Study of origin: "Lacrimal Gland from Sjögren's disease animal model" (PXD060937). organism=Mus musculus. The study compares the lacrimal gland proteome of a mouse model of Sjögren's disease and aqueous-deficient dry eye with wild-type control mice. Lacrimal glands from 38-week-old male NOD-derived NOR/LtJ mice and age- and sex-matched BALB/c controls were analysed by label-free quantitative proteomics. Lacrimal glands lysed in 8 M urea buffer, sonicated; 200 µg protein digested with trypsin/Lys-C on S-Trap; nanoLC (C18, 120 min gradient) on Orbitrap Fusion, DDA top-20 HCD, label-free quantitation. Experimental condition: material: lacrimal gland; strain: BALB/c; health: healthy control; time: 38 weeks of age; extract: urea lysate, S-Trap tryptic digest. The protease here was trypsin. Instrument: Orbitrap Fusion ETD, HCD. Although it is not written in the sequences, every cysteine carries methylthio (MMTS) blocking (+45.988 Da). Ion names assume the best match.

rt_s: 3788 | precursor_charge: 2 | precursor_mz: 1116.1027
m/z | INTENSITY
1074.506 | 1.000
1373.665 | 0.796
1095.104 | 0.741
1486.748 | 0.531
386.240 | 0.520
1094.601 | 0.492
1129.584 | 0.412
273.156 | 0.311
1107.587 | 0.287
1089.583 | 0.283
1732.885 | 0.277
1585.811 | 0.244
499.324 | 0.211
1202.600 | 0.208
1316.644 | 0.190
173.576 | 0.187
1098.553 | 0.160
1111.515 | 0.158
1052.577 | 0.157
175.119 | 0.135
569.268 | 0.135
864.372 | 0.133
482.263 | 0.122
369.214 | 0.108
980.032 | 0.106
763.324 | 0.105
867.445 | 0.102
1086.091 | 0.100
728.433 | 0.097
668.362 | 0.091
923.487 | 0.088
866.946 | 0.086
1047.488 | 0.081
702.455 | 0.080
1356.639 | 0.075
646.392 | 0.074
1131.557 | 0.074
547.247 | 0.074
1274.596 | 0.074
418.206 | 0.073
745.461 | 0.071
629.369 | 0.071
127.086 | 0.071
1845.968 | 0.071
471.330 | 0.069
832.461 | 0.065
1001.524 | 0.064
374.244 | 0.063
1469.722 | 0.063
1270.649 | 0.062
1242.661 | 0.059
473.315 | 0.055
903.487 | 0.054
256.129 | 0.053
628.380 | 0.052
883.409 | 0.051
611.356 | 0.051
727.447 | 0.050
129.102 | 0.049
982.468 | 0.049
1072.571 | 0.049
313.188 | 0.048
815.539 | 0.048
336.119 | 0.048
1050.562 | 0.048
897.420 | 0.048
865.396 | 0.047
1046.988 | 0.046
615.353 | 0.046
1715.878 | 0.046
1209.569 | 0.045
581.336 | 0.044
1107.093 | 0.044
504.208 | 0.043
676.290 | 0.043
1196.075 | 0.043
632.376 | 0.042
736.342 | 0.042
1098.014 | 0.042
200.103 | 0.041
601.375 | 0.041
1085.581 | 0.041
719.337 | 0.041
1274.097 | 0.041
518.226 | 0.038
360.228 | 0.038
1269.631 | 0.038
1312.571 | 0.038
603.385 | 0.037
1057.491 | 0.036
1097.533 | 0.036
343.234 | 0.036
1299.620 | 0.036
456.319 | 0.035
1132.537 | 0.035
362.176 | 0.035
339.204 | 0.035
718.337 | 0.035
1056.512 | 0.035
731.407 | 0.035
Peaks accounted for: 175.119 y1 | 256.129 b2-NH3 | 273.156 b2 | 360.228 int IFV | 369.214 b3-NH3 | 374.244 int LIF | 386.240 b3 | 418.206 y3 | 471.330 a4 | 473.315 int LIFV | 499.324 b4 | 547.247 y4 | 628.380 b5-H2O | 629.369 b5-NH3 | 646.392 b5 | 676.290 y5 | 727.447 b6-H2O | 728.433 b6-NH3 | 745.461 b6 | 763.324 y6 | 864.372 y7 | 866.946 y15^2+ | 867.445 y15^2+ iso1 | 923.487 y16^2+ | 980.032 y17^2+ | 1074.506 y9 | 1107.093 p-H2O^2+ | 1107.587 p-NH3^2+ | 1202.600 y10 | 1299.620 y11-NH3 | 1316.644 y11 | 1356.639 y12-NH3 | 1373.665 y12 | 1469.722 y13-NH3 | 1486.748 y13 | 1585.811 y14 | 1732.885 y15 | 1845.968 y16
Best match: TK(+43.01)LIFVLGNKPLTSEENER (likely); (+43.01)-TKLIFVLGNKPLTSEENER (unlikely)
The peaks do not settle the modification site.
Protein's organism: Mus musculus